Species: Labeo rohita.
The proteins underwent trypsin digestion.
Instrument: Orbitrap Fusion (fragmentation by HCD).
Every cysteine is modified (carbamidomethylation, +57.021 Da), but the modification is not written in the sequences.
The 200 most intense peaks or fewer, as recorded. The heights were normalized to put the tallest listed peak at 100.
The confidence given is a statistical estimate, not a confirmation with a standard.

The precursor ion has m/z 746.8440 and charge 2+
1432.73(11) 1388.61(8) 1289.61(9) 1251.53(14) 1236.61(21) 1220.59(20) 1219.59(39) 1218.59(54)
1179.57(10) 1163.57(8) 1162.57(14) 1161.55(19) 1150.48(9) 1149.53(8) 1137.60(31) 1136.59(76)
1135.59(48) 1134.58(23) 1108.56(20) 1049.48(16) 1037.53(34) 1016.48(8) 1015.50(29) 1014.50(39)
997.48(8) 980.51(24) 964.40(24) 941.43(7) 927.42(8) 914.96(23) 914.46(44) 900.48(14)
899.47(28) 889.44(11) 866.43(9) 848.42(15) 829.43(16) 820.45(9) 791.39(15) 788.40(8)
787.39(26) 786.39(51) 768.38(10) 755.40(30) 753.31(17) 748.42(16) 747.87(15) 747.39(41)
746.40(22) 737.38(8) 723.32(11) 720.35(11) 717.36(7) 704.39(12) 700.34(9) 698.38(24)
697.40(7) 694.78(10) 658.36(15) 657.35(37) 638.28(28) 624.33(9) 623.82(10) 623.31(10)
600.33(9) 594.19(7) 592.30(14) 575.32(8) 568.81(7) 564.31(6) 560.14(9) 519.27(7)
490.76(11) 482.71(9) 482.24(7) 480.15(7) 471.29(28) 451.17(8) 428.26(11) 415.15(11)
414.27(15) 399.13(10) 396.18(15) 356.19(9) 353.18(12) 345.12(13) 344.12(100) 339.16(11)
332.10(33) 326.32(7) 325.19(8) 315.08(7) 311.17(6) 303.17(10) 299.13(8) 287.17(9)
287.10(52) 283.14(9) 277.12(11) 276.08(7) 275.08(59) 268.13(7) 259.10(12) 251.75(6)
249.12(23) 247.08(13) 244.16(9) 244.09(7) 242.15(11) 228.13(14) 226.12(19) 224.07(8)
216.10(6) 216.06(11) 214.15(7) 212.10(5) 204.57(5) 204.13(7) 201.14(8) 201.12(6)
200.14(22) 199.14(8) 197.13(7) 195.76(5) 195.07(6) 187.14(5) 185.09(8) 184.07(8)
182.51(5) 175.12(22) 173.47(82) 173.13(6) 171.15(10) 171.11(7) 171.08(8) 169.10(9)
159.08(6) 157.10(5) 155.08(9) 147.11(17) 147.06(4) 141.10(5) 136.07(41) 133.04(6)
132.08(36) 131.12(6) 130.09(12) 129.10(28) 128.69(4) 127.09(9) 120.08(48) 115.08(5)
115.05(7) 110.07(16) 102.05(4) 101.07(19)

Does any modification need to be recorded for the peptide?
None to report.

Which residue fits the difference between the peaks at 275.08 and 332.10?
The gap comes to 57.02. The residue that fits is glycine (G), residue mass 57.02.

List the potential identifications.
  NCGFDIEGEGPAVK 99%

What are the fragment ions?
102.05 is immonium E, 120.08 is immonium F, 129.10 is y1-H2O, 130.09 is y1-NH3, 133.04 is immonium C(cam), 147.11 is y1, 226.12 is int GPA, 244.09 is int GEG, 247.08 is a2, 275.08 is b2, 276.08 is b2 iso1, 315.08 is b3-NH3, 325.19 is int GPAV, 332.10 is b3, 414.27 is y4, 471.29 is y5, 480.15 is int CGFD, 594.19 is b5, 600.33 is y6, 657.35 is y7, 658.36 is y7 iso1, 768.38 is y8-H2O, 786.39 is y8, 787.39 is y8 iso1, 788.40 is y8 iso2, 899.47 is y9, 997.48 is y10-NH3, 1014.50 is y10, 1015.50 is y10 iso1, 1218.59 is y12, 1219.59 is y12 iso1, 1220.59 is y12 iso2

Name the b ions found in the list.
b2, b3 and b5.

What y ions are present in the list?
y1, y4, y5, y6, y7, y8, y9, y10 and y12.

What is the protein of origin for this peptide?
T-complex protein 1 subunit theta (H4Q32_022358, A0ABQ8MC01), residues 477 to 490; number of other genes with the same peptide: 1.